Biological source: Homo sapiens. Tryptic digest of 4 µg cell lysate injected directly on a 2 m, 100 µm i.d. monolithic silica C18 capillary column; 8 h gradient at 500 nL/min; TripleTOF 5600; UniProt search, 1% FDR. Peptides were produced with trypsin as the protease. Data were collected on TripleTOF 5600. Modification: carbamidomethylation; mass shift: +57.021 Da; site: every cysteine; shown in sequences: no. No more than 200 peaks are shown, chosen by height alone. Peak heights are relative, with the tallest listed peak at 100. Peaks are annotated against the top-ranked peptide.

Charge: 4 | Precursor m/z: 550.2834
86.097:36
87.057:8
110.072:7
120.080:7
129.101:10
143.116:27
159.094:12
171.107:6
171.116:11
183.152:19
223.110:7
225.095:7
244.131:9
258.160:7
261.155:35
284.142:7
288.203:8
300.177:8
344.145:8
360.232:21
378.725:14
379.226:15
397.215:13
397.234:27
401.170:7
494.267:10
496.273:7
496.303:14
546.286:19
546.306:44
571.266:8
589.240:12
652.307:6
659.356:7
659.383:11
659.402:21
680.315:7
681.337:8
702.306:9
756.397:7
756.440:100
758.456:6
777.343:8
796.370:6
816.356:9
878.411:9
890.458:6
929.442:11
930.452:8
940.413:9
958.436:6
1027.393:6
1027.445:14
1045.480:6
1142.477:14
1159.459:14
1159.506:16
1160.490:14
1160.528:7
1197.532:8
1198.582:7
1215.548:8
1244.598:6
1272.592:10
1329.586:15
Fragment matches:
| m/z | ion |
|---|---|
| 261.155 | y2 +NK |
| 546.306 | y4 +WV |
| 659.383 | y5 +I |
| 756.440 | y6 +P |
| 378.725 | y6++ |
| 401.170 | b4 |
| 1215.548 | b11 |
| 1329.586 | b12 +N |
| 129.101 | y1-H2O |
| 244.131 | y2-NH3 |
| 1197.532 | b11-H2O |
| 143.116 | a2 |
| 344.145 | internal-DDL |
| 86.097 | imm. L/I |
| 110.072 | imm. H |
| 159.094 | imm. W |
Candidate sequences: {"AVDDLNLHSYSNLPIWVNK": 0.90}
PTMs: none
Molecular formula: C100H152N26O30
Explained intensity: 41%
Source protein: Cytoplasmic dynein 1 heavy chain 1 (DYNC1H1, Q14204)
Taxon: Homo sapiens
Neutral mass: 2197.104 Da